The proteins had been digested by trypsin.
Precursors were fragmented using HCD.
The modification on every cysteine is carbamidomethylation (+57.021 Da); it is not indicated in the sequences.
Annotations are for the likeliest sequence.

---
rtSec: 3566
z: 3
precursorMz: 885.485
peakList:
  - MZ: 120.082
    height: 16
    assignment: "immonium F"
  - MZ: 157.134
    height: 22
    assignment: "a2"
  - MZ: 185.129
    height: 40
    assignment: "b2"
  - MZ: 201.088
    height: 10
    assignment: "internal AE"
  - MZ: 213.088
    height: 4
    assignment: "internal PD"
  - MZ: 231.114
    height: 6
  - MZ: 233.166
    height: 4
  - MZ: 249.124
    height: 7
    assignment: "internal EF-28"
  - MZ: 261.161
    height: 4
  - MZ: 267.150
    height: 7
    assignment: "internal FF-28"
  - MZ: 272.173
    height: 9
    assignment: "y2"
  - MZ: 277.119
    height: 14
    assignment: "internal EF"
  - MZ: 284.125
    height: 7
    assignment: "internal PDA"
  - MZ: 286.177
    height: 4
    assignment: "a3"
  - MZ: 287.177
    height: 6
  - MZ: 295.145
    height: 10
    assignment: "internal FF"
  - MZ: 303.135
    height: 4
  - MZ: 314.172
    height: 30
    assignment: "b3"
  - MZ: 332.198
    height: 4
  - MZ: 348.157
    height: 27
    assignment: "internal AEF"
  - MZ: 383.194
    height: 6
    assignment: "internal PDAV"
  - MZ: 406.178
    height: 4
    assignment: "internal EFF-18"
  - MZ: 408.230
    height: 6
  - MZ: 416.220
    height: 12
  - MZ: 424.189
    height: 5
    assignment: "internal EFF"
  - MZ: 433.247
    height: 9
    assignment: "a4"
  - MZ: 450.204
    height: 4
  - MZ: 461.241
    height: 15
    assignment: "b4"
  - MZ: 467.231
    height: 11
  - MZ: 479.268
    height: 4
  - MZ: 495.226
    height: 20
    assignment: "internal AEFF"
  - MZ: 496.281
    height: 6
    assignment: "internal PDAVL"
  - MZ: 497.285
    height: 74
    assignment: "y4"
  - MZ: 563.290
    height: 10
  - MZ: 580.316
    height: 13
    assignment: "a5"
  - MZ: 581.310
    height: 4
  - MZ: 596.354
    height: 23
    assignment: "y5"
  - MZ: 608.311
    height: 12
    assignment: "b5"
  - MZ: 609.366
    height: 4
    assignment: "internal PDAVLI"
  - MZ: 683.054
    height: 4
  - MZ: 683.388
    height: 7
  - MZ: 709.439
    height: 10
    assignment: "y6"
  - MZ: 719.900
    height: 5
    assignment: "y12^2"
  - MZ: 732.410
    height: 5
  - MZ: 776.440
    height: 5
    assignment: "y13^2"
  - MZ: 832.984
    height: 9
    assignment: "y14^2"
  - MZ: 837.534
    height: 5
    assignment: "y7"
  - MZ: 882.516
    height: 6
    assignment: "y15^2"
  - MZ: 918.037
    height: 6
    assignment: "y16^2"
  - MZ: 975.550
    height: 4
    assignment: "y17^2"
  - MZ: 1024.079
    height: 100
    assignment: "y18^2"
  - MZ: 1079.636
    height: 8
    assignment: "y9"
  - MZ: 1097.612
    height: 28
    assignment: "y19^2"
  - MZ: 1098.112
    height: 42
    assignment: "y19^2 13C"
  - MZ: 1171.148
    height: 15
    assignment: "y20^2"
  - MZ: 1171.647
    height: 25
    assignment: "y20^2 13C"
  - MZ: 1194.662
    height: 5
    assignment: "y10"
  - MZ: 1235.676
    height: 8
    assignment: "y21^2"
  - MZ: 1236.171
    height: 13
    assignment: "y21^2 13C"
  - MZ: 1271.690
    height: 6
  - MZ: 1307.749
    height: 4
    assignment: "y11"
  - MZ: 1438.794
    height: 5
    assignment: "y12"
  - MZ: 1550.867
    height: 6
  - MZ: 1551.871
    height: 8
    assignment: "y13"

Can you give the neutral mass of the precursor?
2653.433 Da, which is the difference m/z − 1.00728 multiplied by 3.

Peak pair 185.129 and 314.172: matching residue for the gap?
Observed 129.043, residue mass 129.043, matched to glutamate (E).

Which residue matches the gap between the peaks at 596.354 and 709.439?
The distance between the peaks is 113.085, which fits the residue mass of leucine or isoleucine (L/I), 113.084.

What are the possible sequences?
{"IAEFFPDAVLIMLDNQKLVPQPR": 0.99}

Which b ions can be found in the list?
b2, b3, b4 and b5.

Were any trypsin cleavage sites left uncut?
missed=1; after K17.